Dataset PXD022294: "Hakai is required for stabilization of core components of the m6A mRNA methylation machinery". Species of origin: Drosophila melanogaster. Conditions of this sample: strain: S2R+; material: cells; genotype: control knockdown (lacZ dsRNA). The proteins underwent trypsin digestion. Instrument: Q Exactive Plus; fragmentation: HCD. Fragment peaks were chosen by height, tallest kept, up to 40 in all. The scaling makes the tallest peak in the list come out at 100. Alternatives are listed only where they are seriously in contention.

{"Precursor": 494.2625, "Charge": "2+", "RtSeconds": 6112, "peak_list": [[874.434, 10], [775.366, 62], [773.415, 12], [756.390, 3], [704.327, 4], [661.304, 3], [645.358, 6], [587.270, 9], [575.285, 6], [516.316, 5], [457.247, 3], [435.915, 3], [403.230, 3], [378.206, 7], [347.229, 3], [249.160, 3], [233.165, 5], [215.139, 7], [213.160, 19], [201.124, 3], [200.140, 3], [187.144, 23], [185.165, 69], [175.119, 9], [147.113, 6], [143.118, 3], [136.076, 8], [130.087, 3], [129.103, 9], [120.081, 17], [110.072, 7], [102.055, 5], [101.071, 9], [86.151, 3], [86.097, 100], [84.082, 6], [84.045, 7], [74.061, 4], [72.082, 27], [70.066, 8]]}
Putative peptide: LVAEC[Nethylmaleimide]SLK
Certainty: 99%
Precursor mass error: -0.2 ppm | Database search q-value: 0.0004 | Observed mass: 986.510 Da | Order taken from the database: S6-L7
Identified fragments: L/I immonium = 86.097 | a2 = 185.165 | y6 = 775.366 | V immonium = 72.082 | b2 = 213.160 | y7 = 874.434 | y1-H2O = 129.103 | E-H2O immonium = 84.045 | K-NH3 immonium = 84.082 | y4 = 575.285 | y1 = 147.113 | E immonium = 102.055 | y5 = 704.327 | y1-NH3 = 130.087 | internal-SL = 201.124 | y3 = 347.229